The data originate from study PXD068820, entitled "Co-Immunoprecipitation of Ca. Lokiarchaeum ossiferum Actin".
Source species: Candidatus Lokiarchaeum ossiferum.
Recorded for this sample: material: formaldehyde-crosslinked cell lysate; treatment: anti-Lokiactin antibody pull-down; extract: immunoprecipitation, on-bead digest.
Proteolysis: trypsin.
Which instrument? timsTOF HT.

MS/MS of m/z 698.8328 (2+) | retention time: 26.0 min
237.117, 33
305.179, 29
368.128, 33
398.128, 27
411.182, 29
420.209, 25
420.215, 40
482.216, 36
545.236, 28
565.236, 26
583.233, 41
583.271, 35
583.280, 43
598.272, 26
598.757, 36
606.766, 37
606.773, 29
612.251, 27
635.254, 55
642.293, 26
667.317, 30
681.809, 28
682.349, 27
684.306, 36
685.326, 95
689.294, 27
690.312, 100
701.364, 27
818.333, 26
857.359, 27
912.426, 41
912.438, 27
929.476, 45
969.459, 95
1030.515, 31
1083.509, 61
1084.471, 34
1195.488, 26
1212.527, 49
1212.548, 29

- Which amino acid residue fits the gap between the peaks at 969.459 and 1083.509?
  The gap comes to 114.050. The residue that fits is asparagine (N), residue mass 114.043.

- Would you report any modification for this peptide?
  Yes, namely deamidation on N10.

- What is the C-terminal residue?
  Lysine, written K.

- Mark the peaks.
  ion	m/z
prec-NH3²⁺	690.312
y9	969.459
y10	1083.509
y8	912.426
b6-NH3	583.233
y6	684.306
y5	583.271
y3	305.179
y11	1212.548
y11²⁺	606.773
b4-NH3	411.182
y11-NH3	1195.488
y12²⁺	642.293
y4	420.209

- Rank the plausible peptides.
  IAENGDITYN[+0.9840]GTK (firm, 98%)

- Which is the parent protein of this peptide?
  Crotonobetainyl-CoA reductase (NEF87_001191, A0ABY6HN16), residues 179 to 191.

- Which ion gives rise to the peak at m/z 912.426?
  The peak at m/z 912.426 is the ion y8, which here means the last 8 residues (DITYNGTK), charge 1+.